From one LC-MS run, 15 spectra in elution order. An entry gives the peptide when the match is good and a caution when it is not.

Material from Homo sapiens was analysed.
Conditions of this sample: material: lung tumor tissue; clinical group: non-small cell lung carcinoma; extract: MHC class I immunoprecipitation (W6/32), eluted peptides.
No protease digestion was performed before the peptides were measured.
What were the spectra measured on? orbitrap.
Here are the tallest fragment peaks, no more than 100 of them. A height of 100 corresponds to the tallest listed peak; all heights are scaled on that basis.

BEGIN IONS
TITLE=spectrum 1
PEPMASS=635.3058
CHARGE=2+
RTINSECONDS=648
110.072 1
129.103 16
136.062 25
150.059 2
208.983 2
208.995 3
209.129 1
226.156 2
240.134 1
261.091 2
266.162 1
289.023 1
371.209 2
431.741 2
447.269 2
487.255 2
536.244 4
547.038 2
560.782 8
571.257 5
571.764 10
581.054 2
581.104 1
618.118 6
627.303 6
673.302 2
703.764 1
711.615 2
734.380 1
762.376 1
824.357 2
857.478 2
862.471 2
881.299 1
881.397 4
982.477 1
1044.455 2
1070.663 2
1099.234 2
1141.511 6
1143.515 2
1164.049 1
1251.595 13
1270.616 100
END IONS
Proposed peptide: KPYHAHKEEM (0.99)
Theoretical neutral mass: 1268.5972 Da; Intensity explained: 19%; Order not shown by the fragments: H4-A5
Peak annotations:
560.782	b9^2
1141.511	y9
571.257	y9^2
881.397	y7
536.244	y4
371.209	b3-H2O
226.156	b2
862.471	b7
150.059	y1
487.255	b8-H2O^2
261.091	y2-H2O
1044.455	y8
431.741	b7^2
673.302	y5
734.380	b6
110.072	Imm-H
209.129	b2-NH3

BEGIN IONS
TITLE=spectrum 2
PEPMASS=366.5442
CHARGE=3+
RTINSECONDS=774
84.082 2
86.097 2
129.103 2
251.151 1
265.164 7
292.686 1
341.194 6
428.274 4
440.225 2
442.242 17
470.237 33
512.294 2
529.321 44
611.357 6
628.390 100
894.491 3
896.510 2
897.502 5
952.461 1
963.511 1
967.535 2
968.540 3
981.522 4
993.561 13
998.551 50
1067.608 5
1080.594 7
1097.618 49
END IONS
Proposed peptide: SPREPRRTV (0.90)
Theoretical neutral mass: 1096.6101 Da; Intensity explained: 61%; Order not shown by the fragments: S1-R3, P5-V9
Peak annotations:
628.390	y5
1097.618	precursor
470.237	b4
442.242	a4
993.561	y8-NH3
341.194	b3
611.357	y5-NH3
896.510	y7-NH3
963.511	b8-NH3

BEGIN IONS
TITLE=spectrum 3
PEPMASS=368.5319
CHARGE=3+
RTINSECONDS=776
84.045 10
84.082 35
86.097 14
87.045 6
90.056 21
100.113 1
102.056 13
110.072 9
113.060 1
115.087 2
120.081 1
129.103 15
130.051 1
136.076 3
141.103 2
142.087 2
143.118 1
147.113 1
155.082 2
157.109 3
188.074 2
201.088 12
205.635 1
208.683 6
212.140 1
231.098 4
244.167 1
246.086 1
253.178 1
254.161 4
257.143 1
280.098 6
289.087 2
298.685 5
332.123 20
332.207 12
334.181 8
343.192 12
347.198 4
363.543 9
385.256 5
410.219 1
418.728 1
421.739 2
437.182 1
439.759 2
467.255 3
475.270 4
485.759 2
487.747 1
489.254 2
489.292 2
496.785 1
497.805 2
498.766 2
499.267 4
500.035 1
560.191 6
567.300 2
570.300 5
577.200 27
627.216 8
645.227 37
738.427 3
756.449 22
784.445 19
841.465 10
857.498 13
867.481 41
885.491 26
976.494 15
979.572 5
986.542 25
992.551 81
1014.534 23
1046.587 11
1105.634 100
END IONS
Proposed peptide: RPRSSTVTEA (0.99)
Theoretical neutral mass: 1102.5731 Da; Intensity explained: 32%; Order not shown by the fragments: R1-P2, S4-T6
Peak annotations:
867.481	b8-H2O
885.491	b8
986.542	a9
1014.534	b9
756.449	a7
90.056	y1
784.445	b7
102.056	Imm-E
857.498	a8
201.088	y2-H2O
343.192	b6^2
84.045	Imm-E-H2O
254.161	b2
498.766	b9-H2O^2
567.300	b5-NH3
205.635	b3^2

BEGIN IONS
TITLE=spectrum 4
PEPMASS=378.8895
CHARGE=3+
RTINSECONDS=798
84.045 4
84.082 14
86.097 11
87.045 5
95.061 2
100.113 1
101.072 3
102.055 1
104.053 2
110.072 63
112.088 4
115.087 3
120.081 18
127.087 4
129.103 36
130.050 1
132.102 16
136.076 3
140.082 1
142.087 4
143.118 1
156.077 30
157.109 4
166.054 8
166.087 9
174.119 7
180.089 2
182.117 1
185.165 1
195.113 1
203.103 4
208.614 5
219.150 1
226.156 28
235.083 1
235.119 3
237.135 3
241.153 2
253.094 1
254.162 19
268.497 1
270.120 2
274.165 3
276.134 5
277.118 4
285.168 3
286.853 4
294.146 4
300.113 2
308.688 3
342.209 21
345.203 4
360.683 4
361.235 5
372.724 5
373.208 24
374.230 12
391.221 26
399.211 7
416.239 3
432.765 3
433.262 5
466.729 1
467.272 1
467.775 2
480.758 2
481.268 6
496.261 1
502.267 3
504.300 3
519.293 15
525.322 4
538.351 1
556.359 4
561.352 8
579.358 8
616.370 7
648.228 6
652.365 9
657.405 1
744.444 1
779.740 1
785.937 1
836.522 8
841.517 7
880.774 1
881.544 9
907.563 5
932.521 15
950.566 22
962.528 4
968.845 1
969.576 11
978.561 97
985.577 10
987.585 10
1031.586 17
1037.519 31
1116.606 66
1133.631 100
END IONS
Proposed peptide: RPHPKPKQF (0.99)
Theoretical neutral mass: 1133.6458 Da; Intensity explained: 34%; Order not shown by the fragments: P4-K5, P6-K7
Peak annotations:
978.561	y8
110.072	Imm-H
391.221	b3
254.162	b2
120.081	Imm-F
519.293	y4
84.082	Imm-K-NH3
969.576	b8
166.087	y1
841.517	b7
616.370	b5
481.268	y8-NH3^2
372.724	y6^2
276.134	y2-H2O
84.045	Imm-Q-NH3
277.118	y2-NH3
294.146	y2
112.088	Imm-R-NH3
308.688	b5^2
237.135	b2-NH3
101.072	Imm-Q
502.267	y4-NH3
744.444	y6

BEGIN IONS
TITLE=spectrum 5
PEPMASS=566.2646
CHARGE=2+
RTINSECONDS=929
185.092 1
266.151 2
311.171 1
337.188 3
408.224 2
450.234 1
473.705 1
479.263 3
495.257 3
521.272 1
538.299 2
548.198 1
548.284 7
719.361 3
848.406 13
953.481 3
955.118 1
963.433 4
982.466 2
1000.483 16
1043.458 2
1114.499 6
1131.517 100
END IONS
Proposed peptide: APDERRQEM (0.90)
Theoretical neutral mass: 1130.5139 Da; Intensity explained: 70%; Order not shown by the fragments: A1-P2, R5-E8
Peak annotations:
1131.517	precursor
848.406	y6
963.433	y7
719.361	y5
1043.458	y8-NH3
982.466	b8
473.705	y7-NH3^2

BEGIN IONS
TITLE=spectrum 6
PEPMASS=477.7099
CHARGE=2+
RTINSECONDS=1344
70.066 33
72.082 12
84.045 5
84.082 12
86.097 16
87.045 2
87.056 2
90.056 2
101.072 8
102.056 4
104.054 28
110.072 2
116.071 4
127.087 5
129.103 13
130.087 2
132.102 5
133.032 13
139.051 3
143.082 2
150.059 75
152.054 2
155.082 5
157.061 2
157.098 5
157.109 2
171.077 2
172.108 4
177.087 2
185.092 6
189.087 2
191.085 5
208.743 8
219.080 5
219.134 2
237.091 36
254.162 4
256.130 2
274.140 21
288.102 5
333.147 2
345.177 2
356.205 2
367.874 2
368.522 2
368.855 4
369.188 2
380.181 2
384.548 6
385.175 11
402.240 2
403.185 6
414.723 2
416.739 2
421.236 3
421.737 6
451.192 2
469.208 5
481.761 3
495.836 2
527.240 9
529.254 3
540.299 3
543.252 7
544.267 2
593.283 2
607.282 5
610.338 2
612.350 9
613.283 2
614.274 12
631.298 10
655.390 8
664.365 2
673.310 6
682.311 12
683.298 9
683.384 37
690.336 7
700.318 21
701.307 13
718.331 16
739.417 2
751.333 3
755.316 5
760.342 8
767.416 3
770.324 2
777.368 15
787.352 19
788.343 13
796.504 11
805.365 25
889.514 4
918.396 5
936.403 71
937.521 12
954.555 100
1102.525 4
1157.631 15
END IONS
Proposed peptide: QARMGSSSM (0.99)
Theoretical neutral mass: 953.4059 Da; Intensity explained: 36%; Order not shown by the fragments: Q1-A2, M4-G5
Peak annotations:
150.059	y1
237.091	y2
104.054	Imm-M
805.365	b8
700.318	b7-H2O
787.352	b8-H2O
718.331	b7
777.368	a8
701.307	b7-NH3
788.343	b8-NH3
614.274	b6-NH3
631.298	b6
527.240	b5-NH3
101.072	a1
690.336	a7
403.185	b8^2
755.316	y7
84.045	Imm-Q-NH3
219.080	y2-H2O
172.108	a2
544.267	b5
356.205	b3
613.283	b6-H2O

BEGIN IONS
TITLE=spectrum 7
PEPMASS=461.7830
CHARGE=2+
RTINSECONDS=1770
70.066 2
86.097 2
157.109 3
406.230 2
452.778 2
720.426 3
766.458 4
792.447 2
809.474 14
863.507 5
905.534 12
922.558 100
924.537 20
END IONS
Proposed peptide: RPVGPGRAL (0.90)
Theoretical neutral mass: 921.5508 Da; Intensity explained: 66%; Order not shown by the fragments: P2-R7, A8-L9
Peak annotations:
922.558	precursor
766.458	y8
720.426	b7
70.066	Imm-P
452.778	precursor-H2O^2
86.097	Imm-L/I

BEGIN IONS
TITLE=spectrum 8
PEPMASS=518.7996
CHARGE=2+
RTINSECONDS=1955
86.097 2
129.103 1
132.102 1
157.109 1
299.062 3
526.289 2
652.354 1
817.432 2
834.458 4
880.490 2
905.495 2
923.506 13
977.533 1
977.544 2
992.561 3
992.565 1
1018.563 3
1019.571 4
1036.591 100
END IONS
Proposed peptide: RPRTPPEAI (0.90)
Theoretical neutral mass: 1035.5825 Da; Intensity explained: 78%; Order not shown by the fragments: P2-T4, P5-E7
Peak annotations:
1036.591	precursor
834.458	b7
526.289	y5
86.097	Imm-L/I
905.495	b8
817.432	b7-NH3
880.490	y8
132.102	y1

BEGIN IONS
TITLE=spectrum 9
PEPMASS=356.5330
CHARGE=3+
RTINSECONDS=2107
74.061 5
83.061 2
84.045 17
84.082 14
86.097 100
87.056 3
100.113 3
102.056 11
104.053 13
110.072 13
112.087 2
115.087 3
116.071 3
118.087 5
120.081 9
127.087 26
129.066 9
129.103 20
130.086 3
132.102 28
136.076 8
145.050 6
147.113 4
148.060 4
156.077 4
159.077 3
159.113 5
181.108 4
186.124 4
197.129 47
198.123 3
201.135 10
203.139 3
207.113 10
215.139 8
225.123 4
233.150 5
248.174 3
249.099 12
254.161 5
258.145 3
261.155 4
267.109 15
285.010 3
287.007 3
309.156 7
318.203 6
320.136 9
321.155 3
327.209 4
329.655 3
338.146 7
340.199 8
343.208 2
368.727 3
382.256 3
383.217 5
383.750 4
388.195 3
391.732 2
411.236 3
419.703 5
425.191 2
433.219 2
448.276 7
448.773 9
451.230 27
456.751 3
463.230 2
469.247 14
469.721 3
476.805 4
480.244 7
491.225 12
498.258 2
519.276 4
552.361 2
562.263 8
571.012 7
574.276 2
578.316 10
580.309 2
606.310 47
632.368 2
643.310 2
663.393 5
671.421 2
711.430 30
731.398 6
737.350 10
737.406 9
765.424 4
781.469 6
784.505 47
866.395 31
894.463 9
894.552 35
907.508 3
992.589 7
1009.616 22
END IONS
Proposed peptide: RPKLPDNEV (0.85) or none of these (0.15)
Theoretical neutral mass: 1066.5771 Da; Intensity explained: 18%; Order not shown by the fragments: R1-P2, P5-N7
Peak annotations:
86.097	Imm-L/I
84.045	Imm-E-H2O
84.082	Imm-K-NH3
102.056	Imm-E
894.463	y8-NH3
118.087	y1
254.161	b2
411.236	b7^2
87.056	Imm-N
248.174	b4^2
382.256	b3
112.087	Imm-R-NH3

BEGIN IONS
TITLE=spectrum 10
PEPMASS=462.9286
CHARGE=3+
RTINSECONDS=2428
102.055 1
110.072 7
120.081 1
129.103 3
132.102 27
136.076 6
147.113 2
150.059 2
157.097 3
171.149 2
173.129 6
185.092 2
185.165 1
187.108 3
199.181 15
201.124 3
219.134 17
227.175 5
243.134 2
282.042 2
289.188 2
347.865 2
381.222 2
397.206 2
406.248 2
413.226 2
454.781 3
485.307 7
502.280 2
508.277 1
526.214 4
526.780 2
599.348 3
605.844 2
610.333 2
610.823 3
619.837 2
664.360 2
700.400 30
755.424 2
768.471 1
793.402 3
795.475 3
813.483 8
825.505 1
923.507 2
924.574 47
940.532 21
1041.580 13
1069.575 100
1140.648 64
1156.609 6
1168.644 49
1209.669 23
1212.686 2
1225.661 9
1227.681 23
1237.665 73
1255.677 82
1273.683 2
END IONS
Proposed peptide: SPRKISRDEVSL (0.99)
Theoretical neutral mass: 1385.7627 Da; Intensity explained: 67%; Order not shown by the fragments: S1-P2, R3-R7
Peak annotations:
1069.575	b9
1255.677	b11
1237.665	b11-H2O
1140.648	a10
1168.644	b10
132.102	y1
1227.681	a11
940.532	b8
219.134	y2
1041.580	a9
157.097	a2
201.124	y2-H2O
187.108	int. VS
185.092	b2
526.780	b9-NH3^2
923.507	b8-NH3
102.055	Imm-E
825.505	b7

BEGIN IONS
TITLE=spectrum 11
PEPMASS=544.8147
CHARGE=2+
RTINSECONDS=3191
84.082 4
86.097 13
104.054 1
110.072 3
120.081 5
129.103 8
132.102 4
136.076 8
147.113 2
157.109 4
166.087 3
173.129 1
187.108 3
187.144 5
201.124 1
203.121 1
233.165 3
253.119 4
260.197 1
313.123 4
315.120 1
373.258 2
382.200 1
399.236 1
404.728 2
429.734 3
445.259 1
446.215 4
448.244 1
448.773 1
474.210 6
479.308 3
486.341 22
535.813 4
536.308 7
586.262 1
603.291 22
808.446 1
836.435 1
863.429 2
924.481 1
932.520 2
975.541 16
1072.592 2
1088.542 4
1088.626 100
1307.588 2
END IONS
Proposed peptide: RPYADVRVI (0.98)
Theoretical neutral mass: 1087.6138 Da; Intensity explained: 64%; Order not shown by the fragments: P2-D5, V6-R7
Peak annotations:
1088.626	precursor
486.341	y4
603.291	b5
86.097	Imm-L/I
136.076	Imm-Y
536.308	precursor-NH3^2
132.102	y1
535.813	precursor-H2O^2
429.734	b7^2
932.520	y8
586.262	b5-NH3

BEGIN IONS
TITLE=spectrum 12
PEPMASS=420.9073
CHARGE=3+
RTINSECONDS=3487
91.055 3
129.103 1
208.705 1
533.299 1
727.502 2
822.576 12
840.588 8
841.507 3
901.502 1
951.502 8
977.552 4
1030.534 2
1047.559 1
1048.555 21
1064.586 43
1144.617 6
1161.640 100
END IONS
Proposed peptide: VPSLQRYREL (0.90)
Theoretical neutral mass: 1259.6986 Da; Intensity explained: 71%; Order not shown by the fragments: L4-L10
Peak annotations:
1161.640	y9
1064.586	y8
1144.617	y9-NH3
977.552	y7
1047.559	y8-NH3

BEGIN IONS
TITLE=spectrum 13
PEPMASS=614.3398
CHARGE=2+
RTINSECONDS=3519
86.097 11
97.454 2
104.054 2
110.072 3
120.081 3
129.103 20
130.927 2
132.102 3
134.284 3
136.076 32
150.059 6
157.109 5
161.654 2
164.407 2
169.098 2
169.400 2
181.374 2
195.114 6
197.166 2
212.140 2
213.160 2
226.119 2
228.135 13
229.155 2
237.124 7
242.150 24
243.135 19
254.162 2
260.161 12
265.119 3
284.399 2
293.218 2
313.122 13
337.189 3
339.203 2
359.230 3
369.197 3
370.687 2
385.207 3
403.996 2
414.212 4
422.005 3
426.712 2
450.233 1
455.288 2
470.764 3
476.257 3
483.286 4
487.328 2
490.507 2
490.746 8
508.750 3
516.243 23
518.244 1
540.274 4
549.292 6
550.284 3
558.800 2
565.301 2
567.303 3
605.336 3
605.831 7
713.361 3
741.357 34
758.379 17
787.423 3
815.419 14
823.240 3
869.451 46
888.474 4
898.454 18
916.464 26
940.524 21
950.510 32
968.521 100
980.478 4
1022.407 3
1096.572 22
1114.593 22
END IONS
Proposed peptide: RPMMPQKVQL (0.99)
Theoretical neutral mass: 1226.6628 Da; Intensity explained: 56%; Order not shown by the fragments: R1-P2, P5-Q6
Peak annotations:
968.521	b8
869.451	b7
741.357	b6
950.510	b8-H2O
242.150	y2-H2O
516.243	b4
1096.572	b9
940.524	a8
243.135	y2-NH3
228.135	int. VQ
260.161	y2
86.097	Imm-L/I
605.831	precursor-NH3^2
385.207	b3
359.230	y3
605.336	precursor-H2O^2
713.361	a6
132.102	y1
104.054	Imm-M
254.162	b2
426.712	b7-NH3^2
487.328	y4
226.119	int. PQ

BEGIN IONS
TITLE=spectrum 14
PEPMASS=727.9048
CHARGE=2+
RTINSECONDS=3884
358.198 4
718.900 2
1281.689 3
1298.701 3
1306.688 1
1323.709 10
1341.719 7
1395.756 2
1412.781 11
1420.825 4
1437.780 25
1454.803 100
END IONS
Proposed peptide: RPRNLGELCQRL (0.60) or none of these (0.40)
Peak annotations:
1454.803	precursor
1323.709	b11
1298.701	y11
1281.689	y11-NH3
718.900	precursor-H2O^2
1306.688	b11-NH3

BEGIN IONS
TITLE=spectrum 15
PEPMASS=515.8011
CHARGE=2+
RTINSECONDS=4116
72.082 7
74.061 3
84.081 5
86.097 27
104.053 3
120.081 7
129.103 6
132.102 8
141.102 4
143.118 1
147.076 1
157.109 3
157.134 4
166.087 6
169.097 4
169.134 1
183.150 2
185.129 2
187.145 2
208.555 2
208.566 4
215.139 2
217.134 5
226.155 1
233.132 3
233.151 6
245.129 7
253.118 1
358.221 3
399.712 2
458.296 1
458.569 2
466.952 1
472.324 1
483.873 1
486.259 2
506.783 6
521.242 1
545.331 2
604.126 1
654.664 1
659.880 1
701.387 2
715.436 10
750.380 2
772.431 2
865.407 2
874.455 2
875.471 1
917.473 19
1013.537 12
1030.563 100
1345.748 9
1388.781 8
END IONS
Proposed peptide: KPYPSPKTI (0.90)
Theoretical neutral mass: 1029.5859 Da; Intensity explained: 17%; Order not shown by the fragments: K1-P2, Y3-P4, P6-K7
Peak annotations:
86.097	Imm-L/I
132.102	y1
233.151	y2
84.081	Imm-K-NH3
74.061	Imm-T
545.331	y5
215.139	y2-H2O
226.155	b2
458.296	y4